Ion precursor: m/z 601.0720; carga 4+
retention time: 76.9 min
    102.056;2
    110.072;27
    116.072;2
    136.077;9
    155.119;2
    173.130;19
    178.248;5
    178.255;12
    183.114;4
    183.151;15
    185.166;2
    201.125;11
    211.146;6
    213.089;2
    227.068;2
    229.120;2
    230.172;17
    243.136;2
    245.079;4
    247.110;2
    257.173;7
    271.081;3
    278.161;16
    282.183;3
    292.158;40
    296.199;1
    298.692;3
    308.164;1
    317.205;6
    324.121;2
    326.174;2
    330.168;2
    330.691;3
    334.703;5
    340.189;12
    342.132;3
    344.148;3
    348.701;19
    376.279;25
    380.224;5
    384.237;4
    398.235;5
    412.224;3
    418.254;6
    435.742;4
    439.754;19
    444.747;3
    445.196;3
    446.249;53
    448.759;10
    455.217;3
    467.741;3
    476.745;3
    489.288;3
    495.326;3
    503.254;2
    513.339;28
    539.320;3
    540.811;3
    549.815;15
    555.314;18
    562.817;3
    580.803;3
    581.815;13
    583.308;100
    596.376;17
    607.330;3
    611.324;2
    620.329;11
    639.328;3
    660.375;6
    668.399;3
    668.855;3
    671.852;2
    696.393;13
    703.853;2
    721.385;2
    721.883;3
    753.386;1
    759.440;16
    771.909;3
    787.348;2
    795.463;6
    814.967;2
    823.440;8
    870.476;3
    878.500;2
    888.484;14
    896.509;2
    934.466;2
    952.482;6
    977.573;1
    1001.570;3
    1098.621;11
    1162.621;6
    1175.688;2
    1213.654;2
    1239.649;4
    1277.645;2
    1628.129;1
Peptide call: [+229.1629]-SEHIVTVEDPIEYM[+15.9949]HK[+229.1629]
Confidence in the match: 99%
Other possibilities: -
Formula: C101[13C]8H171N23[15N]2O33S
Monoisotopic mass: 2400.2401 Da
Share of listed intensity explained: 90%
Cleavages seen: 15 of 15
Source protein: Twitching motility protein (Dhaf_3527, B8FQ84)
Protein positions: 152-167
Species: Desulfitobacterium hafniense
Observed mass: 2400.259 Da
What each peak is: 376.28 y1 | 513.34 y2 | 257.17 y2 2+ | 660.38 y3 | 330.69 y3 2+ | 823.44 y4 | 412.22 y4 2+ | 952.48 y5 | 476.75 y5 2+ | 1162.62 y7 | 581.82 y7 2+ | 1277.65 y8 | 639.33 y8 2+ | 703.85 y9 2+ | 753.39 y10 2+ | 317.21 b1 | 446.25 b2 | 583.31 b3 | 292.16 b3 2+ | 696.39 b4 | 348.70 b4 2+ | 795.46 b5 | 398.24 b5 2+ | 896.51 b6 | 448.76 b6 2+ | 562.82 b8 2+ | 1239.65 b9 | 620.33 b9 2+ | 668.86 b10 2+ | 495.33 y2-H2O | 596.38 y3-CH4SO | 298.69 y3-CH4SO 2+ | 759.44 y4-CH4SO | 380.22 y4-CH4SO 2+ | 888.48 y5-CH4SO | 934.47 y5-H2O | 444.75 y5-CH4SO 2+ | 467.74 y5-H2O 2+ | 1001.57 y6-CH4SO | 1098.62 y7-CH4SO | 549.82 y7-CH4SO 2+ | 1213.65 y8-CH4SO | 607.33 y8-CH4SO 2+ | 671.85 y9-CH4SO 2+ | 721.39 y10-CH4SO 2+ | 878.50 b6-H2O | 439.75 b6-H2O 2+ | 977.57 b7-H2O | 489.29 b7-H2O 2+ | 611.32 b9-H2O 2+ | 418.25 a2 | 555.31 a3 | 668.40 a4 | 173.13 internal VT-CO | 183.11 internal VT-H2O | 183.15 internal PI-CO | 201.13 internal VT | 211.15 internal PI | 213.09 internal DP | 227.07 internal ED-H2O | 229.12 internal VE | 243.14 internal IE | 245.08 internal ED | 324.12 internal EDP-H2O | 326.17 internal DPI | 330.17 internal TVE | 340.19 internal PIE | 342.13 internal EDP | 344.15 internal VED | 445.20 internal TVED | 455.22 internal EDPI | 503.25 internal PIEY | 787.35 internal PIEYM[+15.9949]H | 102.06 immonium E | 110.07 immonium H | 136.08 immonium Y | 230.17 tag ion | 721.88 y10-CH4SO 2+ 13C

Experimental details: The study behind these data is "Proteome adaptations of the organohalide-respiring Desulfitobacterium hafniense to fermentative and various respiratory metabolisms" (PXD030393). The sample material stems from Desulfitobacterium hafniense DCB-2. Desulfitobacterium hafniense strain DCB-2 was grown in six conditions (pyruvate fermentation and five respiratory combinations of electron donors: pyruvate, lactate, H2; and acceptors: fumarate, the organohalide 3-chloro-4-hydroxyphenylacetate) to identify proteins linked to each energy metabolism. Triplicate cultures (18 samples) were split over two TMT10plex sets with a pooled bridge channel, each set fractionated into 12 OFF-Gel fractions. Digestion was done with trypsin. Measured on Orbitrap Fusion Lumos (HCD).